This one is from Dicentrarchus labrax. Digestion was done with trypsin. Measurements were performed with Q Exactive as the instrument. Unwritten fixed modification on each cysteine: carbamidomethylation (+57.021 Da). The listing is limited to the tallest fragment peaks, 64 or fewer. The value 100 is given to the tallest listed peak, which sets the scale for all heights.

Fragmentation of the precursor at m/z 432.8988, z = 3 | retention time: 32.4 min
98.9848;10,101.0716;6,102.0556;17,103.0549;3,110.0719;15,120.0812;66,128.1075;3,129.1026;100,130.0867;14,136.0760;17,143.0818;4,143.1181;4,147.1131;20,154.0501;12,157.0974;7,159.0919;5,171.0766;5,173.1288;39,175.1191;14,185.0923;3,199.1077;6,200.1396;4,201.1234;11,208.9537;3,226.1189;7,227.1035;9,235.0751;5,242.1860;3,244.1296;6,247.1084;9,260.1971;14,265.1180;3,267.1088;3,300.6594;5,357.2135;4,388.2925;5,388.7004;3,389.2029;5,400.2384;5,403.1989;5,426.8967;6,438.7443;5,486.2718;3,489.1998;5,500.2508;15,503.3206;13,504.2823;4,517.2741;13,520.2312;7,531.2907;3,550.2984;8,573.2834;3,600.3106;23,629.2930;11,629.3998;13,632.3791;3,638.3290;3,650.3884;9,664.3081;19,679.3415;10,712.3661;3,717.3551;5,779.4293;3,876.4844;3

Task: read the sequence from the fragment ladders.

The 3+ precursor ion, m/z 432.8988, has neutral mass 1295.675 Da.

y series from the C-terminal end, starting value H2O + H+ (19.018):
y1 147.1131: +128.0953 = K
y2 260.1971: +113.0840 = L/I
y3 388.2925: +128.0954 = K
y4 503.3206: +115.0281 = D
y5 650.3884: +147.0678 = F
y6 779.4293: +129.0409 = E
y7 876.4844: +97.0551 = P
Delta mass, final y ion to intact peptide (MH+): 420.20 = a gap, left open

That gives [gap 420.20]PEFDKLK; these steps do not settle the rest. Read L as L or I.

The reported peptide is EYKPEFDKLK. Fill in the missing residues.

EYK weighs 420.201, for the gap of 420.20.
Calculated mass 1295.676 Da; observed 1295.675 Da.

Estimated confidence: near certain
Annotated peaks: 147.1131: y1; 260.1971: y2; 388.2925: y3; 503.3206: y4; 650.3884: y5; 779.4293: y6; 876.4844: y7; 438.7443: y7++; 129.1026: y1-H2O; 130.0867: y1-NH3; 242.1860: y2-H2O; 632.3791: y5-H2O; 403.1989: b3-H2O; 500.2508: b4-H2O; 629.2930: b5-H2O; 102.0556: a1; 265.1180: a2; 426.8967: prec-H2O+++; 357.2135: internal-DKL; 489.1998: internal-PEFD; 504.2823: internal-FDKL; 120.0812: Imm-F; 136.0760: Imm-Y